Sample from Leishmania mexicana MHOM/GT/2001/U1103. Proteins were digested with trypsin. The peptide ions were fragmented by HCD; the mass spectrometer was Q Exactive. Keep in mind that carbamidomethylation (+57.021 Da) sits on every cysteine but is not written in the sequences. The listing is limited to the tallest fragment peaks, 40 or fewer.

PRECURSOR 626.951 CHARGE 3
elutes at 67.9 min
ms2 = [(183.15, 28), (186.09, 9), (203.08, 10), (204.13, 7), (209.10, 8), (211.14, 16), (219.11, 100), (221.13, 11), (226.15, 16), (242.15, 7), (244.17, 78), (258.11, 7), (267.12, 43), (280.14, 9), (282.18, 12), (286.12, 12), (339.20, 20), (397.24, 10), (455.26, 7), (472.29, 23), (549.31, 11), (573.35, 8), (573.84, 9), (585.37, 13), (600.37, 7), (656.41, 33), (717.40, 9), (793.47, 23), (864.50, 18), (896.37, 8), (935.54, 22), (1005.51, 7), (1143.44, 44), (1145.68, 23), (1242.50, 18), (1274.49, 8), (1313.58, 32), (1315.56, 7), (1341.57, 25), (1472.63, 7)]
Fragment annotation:
226.15  y2-H2O
244.17  y2
267.12  a2
Best hit: YMSCCLMYRGDVVPK (confidence 60%)
Measured neutral mass: 1877.831 Da